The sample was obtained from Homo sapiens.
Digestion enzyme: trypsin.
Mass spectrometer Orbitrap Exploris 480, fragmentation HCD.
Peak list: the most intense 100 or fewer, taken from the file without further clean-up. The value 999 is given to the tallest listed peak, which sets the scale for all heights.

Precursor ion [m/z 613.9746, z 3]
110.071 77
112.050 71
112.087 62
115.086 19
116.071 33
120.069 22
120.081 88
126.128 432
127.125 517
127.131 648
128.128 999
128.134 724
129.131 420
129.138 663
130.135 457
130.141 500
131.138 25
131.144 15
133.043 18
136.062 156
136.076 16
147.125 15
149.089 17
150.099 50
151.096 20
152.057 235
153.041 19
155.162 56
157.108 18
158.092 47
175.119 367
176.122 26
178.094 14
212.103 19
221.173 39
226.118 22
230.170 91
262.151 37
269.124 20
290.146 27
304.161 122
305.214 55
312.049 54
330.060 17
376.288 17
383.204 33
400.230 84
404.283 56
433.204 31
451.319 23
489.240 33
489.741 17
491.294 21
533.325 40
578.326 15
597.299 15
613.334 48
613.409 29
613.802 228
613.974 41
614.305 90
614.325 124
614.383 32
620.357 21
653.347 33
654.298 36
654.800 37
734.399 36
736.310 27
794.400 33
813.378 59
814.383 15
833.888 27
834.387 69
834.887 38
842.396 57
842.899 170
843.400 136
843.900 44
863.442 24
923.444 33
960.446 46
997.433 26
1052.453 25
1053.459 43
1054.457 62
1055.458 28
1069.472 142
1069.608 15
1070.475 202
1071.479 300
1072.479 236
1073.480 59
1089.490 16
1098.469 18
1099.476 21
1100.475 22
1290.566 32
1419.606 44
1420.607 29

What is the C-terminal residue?
R = arginine.

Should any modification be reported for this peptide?
Yes. Reportable: a TMTpro tag on the N-terminus and carbamidomethylation on C7.

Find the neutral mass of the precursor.
Take the m/z, subtract 1.00728, multiply what remains by 3, and you get 1838.902 Da.

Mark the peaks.
112.09 R-NH3 immonium, 120.08 F immonium, 126.13 reporter, 127.13 reporter, 127.13 reporter, 128.13 reporter, 128.13 reporter, 129.13 reporter, 129.14 reporter, 130.14 reporter, 130.14 reporter, 131.14 reporter, 131.14 reporter, 133.04 C(cam) immonium, 157.11 y1-H2O, 158.09 y1-NH3, 175.12 y1, 176.12 y1 isotope, 305.21 cleaved tag, 376.29 a1, 383.20 y3-NH3, 400.23 y3, 404.28 b1, 489.24 y7^2, 489.74 y7^2 isotope, 533.33 b2, 613.97 prec^3, 614.31 prec^3 isotope, 620.36 b3, 653.35 y5-NH3, 654.30 y10^2, 654.80 y10^2 isotope, 734.40 b4, 813.38 y6-NH3, 814.38 y6-NH3 isotope, 863.44 b5, 960.45 y7-NH3, 1089.49 y8-NH3, 1290.57 y10-NH3, 1419.61 y11-NH3, 1420.61 y11-NH3 isotope

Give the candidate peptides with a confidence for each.
#1 (+304.21)-VESNEFC(+57.02)NRPQR - 0.99

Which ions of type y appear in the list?
y1, y3, y7 and y10.

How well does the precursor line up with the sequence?
Using the theoretical m/z of 613.9745, one obtains an error of +0.1 ppm.